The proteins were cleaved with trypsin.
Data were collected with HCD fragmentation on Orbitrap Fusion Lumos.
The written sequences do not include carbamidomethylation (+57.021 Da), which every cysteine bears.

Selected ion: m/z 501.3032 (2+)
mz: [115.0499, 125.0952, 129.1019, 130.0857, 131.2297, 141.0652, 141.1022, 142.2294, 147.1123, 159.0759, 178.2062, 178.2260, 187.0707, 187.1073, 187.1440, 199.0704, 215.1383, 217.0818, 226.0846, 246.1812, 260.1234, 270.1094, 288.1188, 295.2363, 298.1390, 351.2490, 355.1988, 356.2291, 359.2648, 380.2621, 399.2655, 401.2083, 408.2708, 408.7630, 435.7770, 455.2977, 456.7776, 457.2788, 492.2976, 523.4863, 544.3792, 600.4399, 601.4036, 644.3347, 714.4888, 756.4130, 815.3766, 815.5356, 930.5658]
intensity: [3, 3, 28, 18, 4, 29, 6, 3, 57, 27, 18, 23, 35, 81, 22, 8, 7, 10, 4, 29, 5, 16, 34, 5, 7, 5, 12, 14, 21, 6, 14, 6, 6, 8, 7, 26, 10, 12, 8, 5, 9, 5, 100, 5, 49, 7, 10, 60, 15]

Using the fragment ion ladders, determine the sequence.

The precursor ion at m/z 501.3032 carries charge 2+, so its neutral mass is 1000.592 Da.

The y-ion series, read from the C-terminus, with a start of 19.018 (water plus a proton):
y1 147.1123: +128.0945 = K
y2 246.1812: +99.0689 = V
y3 359.2648: +113.0836 = L/I
y? 601.4036: +242.1388 = maybe E + L/I, or K + N; order not shown
y? 714.4888: +113.0852 = L/I
y? 815.5356: +101.0468 = T
y? 930.5658: +115.0302 = D
The last y ion falls 71.03 short of MH+, which corresponds to A

The b ions, taken from the N-terminus, build up from a proton (1.007):
b? 187.0707: +186.0634 = maybe W, or A + D, or E + G; order not shown
b? 288.1188: +101.0481 = T
b? 401.2083: +113.0895 = L/I

From these steps alone: ADTL(242.1388 Da)LVK. Mass does not tell L from I, so L stands for either.

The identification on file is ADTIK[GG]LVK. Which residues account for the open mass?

- K[GG]: calculated 242.138, observed 242.1388
Whole peptide: calculated 1000.592 Da, measured 1000.592.

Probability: 0.99
Labelled peaks:
y4: 601.4036
y6: 815.5356
y1: 147.1123
y5: 714.4888
b2: 187.0707
b3: 288.1188
y2: 246.1812
y1-H2O: 129.1019
a2: 159.0759
internal K[GG]LV: 455.2977
internal TI-CO: 187.1440
y3: 359.2648
y1-NH3: 130.0857
b3-H2O: 270.1094
y7: 930.5658
internal IK[GG]: 356.2291
y6-H2O++: 399.2655
internal TIK[GG]: 457.2788
internal DT: 217.0818
y7-H2O++: 456.7776
p-H2O++: 492.2976
internal DT-H2O: 199.0704
internal TI: 215.1383
b4: 401.2083
y6++: 408.2708
a3: 260.1234